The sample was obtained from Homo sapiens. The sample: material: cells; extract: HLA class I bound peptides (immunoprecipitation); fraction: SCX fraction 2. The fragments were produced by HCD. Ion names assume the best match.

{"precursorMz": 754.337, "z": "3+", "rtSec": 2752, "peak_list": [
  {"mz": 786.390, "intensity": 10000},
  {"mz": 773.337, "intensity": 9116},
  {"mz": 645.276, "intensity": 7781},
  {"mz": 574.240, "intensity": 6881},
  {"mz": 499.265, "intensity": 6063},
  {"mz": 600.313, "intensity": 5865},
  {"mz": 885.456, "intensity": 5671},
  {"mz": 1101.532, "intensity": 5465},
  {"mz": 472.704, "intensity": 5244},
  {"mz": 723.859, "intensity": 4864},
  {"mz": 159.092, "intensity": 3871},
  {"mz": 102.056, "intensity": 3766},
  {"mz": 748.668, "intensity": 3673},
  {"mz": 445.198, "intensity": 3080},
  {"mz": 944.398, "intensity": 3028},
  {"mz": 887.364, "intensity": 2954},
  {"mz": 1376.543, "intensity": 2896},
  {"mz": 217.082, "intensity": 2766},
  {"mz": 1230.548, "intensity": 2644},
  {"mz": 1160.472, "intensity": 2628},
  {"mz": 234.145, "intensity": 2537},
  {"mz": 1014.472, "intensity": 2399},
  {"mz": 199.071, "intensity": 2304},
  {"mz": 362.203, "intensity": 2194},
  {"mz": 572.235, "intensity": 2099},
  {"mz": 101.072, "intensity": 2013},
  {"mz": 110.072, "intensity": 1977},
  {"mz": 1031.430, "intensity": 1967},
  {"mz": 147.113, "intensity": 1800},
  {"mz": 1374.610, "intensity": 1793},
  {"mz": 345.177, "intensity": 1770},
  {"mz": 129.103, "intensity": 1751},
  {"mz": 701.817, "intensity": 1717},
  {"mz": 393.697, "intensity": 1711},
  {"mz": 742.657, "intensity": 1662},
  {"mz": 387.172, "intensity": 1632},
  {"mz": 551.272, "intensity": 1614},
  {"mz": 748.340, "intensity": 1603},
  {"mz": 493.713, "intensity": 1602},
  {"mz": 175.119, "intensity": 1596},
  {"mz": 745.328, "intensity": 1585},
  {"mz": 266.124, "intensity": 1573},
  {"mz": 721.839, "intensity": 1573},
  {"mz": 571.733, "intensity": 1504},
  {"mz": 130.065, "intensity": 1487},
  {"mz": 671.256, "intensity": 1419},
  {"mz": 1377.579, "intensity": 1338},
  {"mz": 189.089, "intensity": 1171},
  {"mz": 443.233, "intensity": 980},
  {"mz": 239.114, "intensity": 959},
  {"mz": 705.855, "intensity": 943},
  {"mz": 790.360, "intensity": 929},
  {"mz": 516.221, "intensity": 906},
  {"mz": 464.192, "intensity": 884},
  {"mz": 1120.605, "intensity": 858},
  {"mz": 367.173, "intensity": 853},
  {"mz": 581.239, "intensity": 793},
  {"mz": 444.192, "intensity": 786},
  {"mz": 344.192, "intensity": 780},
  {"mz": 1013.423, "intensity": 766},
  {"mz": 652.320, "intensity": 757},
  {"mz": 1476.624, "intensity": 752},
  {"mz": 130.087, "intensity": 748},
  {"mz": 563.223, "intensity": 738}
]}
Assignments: 147.11 = y1 +K, 234.15 = y2 +S, 362.20 = y3 +Q, 499.27 = y4 +H, 600.31 = y5 +T, 786.39 = y6 +W, 393.70 = y6^2, 885.46 = y7 +V, 443.23 = y7^2, 1101.53 = y9 +SE, 551.27 = y9^2, 1374.61 = y12 +GSE, 445.20 = b3 +RC[Carbamidomethyl]Q, 574.24 = b4 +E, 645.28 = b5 +A, 773.34 = b6 +Q, 387.17 = b6^2, 444.19 = b7^2 +N, 944.40 = b8 +G, 472.70 = b8^2, 1031.43 = b9 +S, 516.22 = b9^2, 1160.47 = b10 +E, 1376.54 = b12 +SE, 129.10 = y1-H2O, 130.09 = y1-NH3, 344.19 = y3-H2O, 345.18 = y3-NH3, 464.19 = b8-NH3^2, 1013.42 = b9-H2O, 571.73 = b10-H2O^2, 572.24 = b10-NH3^2, 748.34 = parent-H2O^3, 748.67 = parent-NH3^3, 189.09 = SE-CO internal, 199.07 = SE-H2O internal, 217.08 = SE internal, 239.11 = TH internal, 266.12 = HQ internal, 367.17 = THQ internal, 101.07 = immonium Q, 102.06 = immonium E, 110.07 = immonium H, 159.09 = immonium W
Peptide call: RC[Carbamidomethyl]QEAQNGSESEVWTHQSK
Estimated confidence: firm, 99%
Elemental formula: C91H141N31O35S | Intensity explained: 80% | From protein: Protein SGT1 homolog (SUGT1, Q9Y2Z0) | Taxon: Homo sapiens